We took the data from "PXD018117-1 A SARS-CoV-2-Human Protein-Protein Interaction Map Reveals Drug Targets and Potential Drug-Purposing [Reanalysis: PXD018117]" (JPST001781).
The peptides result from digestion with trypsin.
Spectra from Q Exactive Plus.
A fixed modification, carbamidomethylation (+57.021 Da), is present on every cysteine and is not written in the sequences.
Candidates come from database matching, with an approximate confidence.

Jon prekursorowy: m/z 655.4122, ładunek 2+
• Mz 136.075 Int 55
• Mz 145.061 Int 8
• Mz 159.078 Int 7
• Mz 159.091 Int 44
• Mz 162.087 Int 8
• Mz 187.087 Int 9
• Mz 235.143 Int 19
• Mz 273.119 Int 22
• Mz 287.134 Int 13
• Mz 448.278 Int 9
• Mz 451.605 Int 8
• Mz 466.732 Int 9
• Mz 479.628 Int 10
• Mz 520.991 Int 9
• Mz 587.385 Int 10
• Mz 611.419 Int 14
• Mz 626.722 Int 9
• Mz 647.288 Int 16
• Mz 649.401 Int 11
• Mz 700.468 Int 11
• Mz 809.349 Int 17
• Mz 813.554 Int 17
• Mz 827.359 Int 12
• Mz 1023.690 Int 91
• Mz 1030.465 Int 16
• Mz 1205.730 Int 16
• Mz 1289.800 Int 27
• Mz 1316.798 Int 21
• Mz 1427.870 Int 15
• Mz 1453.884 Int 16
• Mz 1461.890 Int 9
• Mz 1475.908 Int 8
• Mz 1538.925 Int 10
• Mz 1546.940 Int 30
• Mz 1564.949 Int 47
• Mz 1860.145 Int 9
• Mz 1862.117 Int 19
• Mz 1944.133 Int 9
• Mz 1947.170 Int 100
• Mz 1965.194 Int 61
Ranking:
1) TGQPLLLSLLVR | 0.90
Precursor error: -2.3 ppm | Intensity explained: 18% | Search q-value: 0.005 | Observed mass: 1308.810 Da
Labelled peaks:
ion	m/z
y(5)	587.385
y(6) +L	700.468
y(7) +L	813.554
y(9) +PL	1023.690
b(2) +TG	159.078
b(3) +Q	287.134